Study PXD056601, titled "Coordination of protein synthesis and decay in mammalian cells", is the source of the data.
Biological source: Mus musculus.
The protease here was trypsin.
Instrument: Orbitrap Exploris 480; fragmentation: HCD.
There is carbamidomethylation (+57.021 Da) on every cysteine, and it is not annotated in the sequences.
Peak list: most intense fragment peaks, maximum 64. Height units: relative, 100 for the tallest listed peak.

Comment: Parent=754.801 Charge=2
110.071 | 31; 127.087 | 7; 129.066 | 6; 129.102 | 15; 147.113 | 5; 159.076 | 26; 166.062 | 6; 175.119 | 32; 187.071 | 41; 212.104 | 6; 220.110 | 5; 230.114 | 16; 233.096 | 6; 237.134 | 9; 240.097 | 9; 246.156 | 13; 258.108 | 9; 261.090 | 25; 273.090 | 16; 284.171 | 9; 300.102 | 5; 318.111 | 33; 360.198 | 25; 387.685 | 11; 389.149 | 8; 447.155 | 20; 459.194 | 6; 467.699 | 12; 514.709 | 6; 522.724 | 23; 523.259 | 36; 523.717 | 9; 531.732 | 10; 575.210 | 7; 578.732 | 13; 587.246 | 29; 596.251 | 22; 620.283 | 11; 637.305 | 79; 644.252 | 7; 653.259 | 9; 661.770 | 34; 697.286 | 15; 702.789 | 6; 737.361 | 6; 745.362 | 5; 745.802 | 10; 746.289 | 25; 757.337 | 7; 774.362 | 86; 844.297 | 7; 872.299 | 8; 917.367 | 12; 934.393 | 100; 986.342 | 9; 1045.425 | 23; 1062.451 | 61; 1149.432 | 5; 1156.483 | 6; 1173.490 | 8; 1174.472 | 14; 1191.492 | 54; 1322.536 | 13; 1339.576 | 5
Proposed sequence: DAMEQCHNYNAR - high
Modifications: only the fixed ones
Elemental formula: C59H89N21O22S2
Calculated mass: 1507.5932 Da
Matched intensity: 84%
Backbone bonds with an ion: 11 of 11
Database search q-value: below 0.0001
From protein: Zinc finger protein ubi-d4 (Dpf2, Q61103)
Species: Mus musculus
Neutral mass: 1507.587 Da
Order not shown by the fragments: none
Interpreted peaks:
110.071: imm(H)
159.076: a2
175.119: y1
187.071: b2
230.114: EQ-CO internal
233.096: ME-CO internal
240.097: EQ-H2O internal
246.156: y2
258.108: EQ internal
261.090: ME internal
300.102: b3-H2O
318.111: b3
360.198: y3
387.685: y6(2+)
389.149: MEQ internal
447.155: b4
467.699: y7(2+)
523.259: y4
531.732: y8(2+)
575.210: b5
587.246: y9-H2O(2+)
596.251: y9(2+)
620.283: y5-NH3
637.305: y5
653.259: y10-NH3(2+)
661.770: y10(2+)
697.286: y11(2+)
745.802: p-H2O(2+)
746.289: p-NH3(2+)
757.337: y6-NH3
774.362: y6
872.299: b7
917.367: y7-NH3
934.393: y7
986.342: b8
1045.425: y8-NH3
1062.451: y8
1173.490: y9-H2O
1174.472: y9-NH3
1191.492: y9
1322.536: y10